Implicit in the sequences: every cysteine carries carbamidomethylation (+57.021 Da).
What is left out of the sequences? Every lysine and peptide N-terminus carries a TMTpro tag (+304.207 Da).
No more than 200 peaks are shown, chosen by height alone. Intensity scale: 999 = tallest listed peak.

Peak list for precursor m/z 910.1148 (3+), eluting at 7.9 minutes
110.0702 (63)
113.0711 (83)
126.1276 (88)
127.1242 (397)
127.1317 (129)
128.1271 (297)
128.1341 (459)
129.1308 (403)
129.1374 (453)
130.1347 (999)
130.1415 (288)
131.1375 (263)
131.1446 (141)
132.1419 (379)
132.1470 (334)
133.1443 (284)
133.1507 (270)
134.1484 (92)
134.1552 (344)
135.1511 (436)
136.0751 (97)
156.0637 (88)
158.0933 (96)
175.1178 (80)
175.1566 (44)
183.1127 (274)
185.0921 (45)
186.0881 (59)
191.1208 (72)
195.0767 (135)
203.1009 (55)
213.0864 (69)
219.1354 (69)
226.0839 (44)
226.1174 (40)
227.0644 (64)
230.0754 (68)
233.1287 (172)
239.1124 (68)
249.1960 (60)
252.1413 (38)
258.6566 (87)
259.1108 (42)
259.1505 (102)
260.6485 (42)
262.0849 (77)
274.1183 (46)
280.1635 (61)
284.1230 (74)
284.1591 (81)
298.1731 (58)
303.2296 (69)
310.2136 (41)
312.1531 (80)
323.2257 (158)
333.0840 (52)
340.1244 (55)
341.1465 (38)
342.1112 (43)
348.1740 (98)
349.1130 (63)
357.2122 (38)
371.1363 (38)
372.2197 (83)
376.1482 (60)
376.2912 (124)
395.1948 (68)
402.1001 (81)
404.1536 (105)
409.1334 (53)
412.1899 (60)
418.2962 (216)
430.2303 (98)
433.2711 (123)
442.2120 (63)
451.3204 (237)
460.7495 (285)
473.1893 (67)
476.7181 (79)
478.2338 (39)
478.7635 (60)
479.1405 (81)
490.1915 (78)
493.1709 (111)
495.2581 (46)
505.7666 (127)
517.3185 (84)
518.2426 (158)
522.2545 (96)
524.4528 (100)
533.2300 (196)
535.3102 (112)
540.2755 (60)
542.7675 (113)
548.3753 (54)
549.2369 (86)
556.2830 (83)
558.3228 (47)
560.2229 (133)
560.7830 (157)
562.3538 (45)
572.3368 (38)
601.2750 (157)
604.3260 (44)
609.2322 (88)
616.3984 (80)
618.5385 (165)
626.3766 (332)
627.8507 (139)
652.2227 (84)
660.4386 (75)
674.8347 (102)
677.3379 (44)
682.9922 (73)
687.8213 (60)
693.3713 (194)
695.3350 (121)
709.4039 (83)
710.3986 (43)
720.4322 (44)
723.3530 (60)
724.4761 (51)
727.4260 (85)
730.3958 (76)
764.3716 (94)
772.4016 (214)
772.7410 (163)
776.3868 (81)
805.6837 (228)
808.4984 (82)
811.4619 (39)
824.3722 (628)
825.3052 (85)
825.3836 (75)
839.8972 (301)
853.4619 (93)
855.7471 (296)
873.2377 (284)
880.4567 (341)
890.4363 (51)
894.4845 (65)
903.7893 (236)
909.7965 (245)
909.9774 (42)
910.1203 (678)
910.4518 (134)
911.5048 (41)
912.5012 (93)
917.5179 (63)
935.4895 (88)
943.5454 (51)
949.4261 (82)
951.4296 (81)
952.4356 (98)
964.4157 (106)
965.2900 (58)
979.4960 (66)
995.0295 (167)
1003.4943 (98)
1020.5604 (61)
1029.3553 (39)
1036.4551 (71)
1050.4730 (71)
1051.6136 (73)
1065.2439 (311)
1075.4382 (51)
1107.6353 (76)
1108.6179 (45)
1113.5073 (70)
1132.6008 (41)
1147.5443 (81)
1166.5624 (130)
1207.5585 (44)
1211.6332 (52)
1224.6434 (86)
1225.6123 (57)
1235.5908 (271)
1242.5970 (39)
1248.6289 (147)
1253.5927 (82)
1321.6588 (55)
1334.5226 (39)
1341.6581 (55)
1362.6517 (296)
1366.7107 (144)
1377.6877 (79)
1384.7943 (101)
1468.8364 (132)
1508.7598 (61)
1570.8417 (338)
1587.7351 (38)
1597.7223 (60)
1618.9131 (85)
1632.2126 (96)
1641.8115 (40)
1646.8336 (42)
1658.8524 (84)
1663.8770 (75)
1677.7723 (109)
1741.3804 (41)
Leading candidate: TCEEQTLSIPYNDYGDSK
P(correct): 0.90
Modified residues: only the fixed ones; Molecular formula: C105[13C]14H184N24[15N]4O42S; Theoretical neutral mass: 2727.3195 Da; Error: +1.1 ppm; Intensity explained: 37%; Bonds covered: 8 of 17; Source protein: Astrotactin-1 (ASTN1, O14525); Stretches of unproven order: T1-E3, T6-L7, P10-Y14, G15-S17
Ion assignments:
mz,ion
130.1347,tag reporter
824.3722,b4
128.1341,tag reporter
129.1374,tag reporter
135.1511,tag reporter
129.1308,tag reporter
127.1242,tag reporter
132.1419,tag reporter
134.1552,tag reporter
880.4567,y13-NH3(2+)
132.1470,tag reporter
128.1271,tag reporter
1362.6517,y9
130.1415,tag reporter
133.1443,tag reporter
1235.5908,b8-H2O
133.1507,tag reporter
131.1375,tag reporter
451.3204,y1
693.3713,y4-NH3
1366.7107,b9
131.1446,tag reporter
1166.5624,b7
127.1317,tag reporter
695.3350,b3
542.7675,y7-H2O(2+)
430.2303,int. QTLS
952.4356,b5
136.0751,immonium Y
134.1484,tag reporter
126.1276,tag reporter
1658.8524,y12-NH3
1253.5927,b8
490.1915,int. PYND
1036.4551,b6-NH3
1225.6123,a8
710.3986,y4

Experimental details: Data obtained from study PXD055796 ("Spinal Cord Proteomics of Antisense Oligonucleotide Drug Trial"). Organism(s): Homo sapiens. Experimental condition: run type: fraction series; material: spinal cord tissue; extract: high-pH reversed-phase peptide fraction; fraction: 58. The protein sample was treated with trypsin for digestion. Acquired on Orbitrap Astral with HCD.